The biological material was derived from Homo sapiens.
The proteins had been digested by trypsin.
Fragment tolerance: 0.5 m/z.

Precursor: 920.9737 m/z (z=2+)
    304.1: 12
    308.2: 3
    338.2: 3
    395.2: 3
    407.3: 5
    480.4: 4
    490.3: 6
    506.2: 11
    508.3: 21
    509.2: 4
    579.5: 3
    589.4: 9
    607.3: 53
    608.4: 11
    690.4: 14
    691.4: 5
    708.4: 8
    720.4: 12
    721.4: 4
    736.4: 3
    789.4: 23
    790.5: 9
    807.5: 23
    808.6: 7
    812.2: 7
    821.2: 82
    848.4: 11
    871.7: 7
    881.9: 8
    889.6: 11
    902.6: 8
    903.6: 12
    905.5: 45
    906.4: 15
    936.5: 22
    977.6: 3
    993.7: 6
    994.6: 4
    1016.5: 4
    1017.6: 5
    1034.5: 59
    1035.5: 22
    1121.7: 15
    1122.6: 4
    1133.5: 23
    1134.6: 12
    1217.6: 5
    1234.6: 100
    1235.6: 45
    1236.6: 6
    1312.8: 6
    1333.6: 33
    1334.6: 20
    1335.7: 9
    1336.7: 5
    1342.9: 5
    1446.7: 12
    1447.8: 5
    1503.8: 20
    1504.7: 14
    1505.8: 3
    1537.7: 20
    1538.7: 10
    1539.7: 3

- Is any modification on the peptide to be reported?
  No.

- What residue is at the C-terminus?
  R = arginine.

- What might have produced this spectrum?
  VTHGLVTVEGQLTSDER
Chance of being right: 99%

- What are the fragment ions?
  y2 (304.1); y4 (506.2); y6 (720.4); y7 (848.4); y8 (905.5); y9 (1034.5); y10 (1133.5); y11 (1234.6); y12 (1333.6); y13 (1446.7); y14 (1503.8); y15++ (821.2); y16++ (871.7); b3 (338.2); b4 (395.2); b5 (508.3); b7 (708.4); b8 (807.5); b9 (936.5); b10 (993.7); b11 (1121.7); b15 (1537.7); y9-H2O (1016.5); y9-NH3 (1017.6); b5-H2O (490.3); b6-H2O (589.4); b7-H2O (690.4); b8-H2O (789.4); a5 (480.4); a6 (579.5); b6 or y5 (607.3); b5 M+1 (509.2); b7-H2O M+1 (691.4); y6 M+1 (721.4); b8-H2O M+1 (790.5); b8 M+1 (808.6); y8 M+1 (906.4); b10 M+1 (994.6); y9 M+1 (1035.5); b11 M+1 (1122.6); y10 M+1 (1134.6); y11 M+1 (1235.6); y12 M+1 (1334.6); y13 M+1 (1447.8); y14 M+1 (1504.7); b15 M+1 (1538.7)

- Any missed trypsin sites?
  No missed sites.

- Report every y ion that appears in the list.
  y2, y4, y6, y7, y8, y9, y10, y11, y12, y13, y14, y15 and y16.